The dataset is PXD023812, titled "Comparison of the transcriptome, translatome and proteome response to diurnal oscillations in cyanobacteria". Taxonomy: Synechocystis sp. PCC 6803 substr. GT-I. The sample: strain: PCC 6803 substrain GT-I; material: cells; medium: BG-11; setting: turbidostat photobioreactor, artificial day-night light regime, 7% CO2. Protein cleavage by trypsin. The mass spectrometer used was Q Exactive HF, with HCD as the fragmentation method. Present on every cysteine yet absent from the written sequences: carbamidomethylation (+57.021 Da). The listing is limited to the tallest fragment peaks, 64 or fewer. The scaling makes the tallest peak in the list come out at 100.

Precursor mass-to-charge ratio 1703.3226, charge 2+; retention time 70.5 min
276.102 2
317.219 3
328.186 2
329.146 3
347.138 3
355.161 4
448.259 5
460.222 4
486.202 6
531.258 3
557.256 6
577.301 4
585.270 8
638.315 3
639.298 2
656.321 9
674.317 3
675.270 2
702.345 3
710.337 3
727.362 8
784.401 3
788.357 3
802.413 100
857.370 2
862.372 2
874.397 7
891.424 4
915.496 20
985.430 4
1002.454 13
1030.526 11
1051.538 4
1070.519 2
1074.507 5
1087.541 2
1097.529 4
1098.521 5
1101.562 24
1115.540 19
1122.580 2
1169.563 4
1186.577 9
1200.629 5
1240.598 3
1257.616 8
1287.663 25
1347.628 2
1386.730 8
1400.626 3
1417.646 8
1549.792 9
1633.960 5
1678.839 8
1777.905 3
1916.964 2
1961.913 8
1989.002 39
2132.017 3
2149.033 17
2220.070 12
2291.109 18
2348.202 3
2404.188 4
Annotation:
| m/z | ion |
|---|---|
| 317.22 | y3 |
| 448.26 | y4 |
| 577.30 | y5 |
| 802.41 | y7 |
| 915.50 | y8 |
| 1030.53 | y9 |
| 1101.56 | y10 |
| 1200.63 | y11 |
| 1287.66 | y12 |
| 1386.73 | y13 |
| 1549.79 | y14 |
| 1678.84 | y15 |
| 1777.91 | y16 |
| 1989.00 | y18 |
| 2149.03 | y19 |
| 2220.07 | y20 |
| 2291.11 | y21 |
| 2404.19 | y22 |
| 328.19 | b3 |
| 557.26 | b5 |
| 656.32 | b6 |
| 727.36 | b7 |
| 874.40 | b8 |
| 1002.45 | b9 |
| 1115.54 | b10 |
| 1186.58 | b11 |
| 1257.62 | b12 |
| 1417.65 | b13 |
| 784.40 | y7-H2O |
| 2132.02 | y19-NH3 |
| 638.32 | b6-H2O |
| 639.30 | b6-NH3 |
| 710.34 | b7-NH3 |
| 857.37 | b8-NH3 |
| 985.43 | b9-NH3 |
| 1051.54 | b10-CH4SO |
| 1097.53 | b10-H2O |
| 1098.52 | b10-NH3 |
| 1122.58 | b11-CH4SO |
| 1240.60 | b12-NH3 |
| 1400.63 | b13-NH3 |
| 1087.54 | a10 |
| 276.10 | internal M(ox)Q |
| 329.15 | internal VND |
| 347.14 | internal AM(ox)Q |
| 355.16 | internal PQE |
| 460.22 | internal AM(ox)QI |
| 486.20 | internal PQEM |
| 585.27 | internal PQEMV |
| 702.35 | internal PNVEYV |
Putative peptide: DLVNDVAM(ox)QIAACPNVEYVSVADIPQEMVAK, 0.99
PTMs: oxidation on M8; Chemical formula: C146H237N37O50S3; Precursor error: +0.1 ppm; Explained intensity: 91%; Neutral mass: 3404.631 Da; Order taken from the database: D1-V3, N4-D5, P14-N15, P25-Q26, V29-K31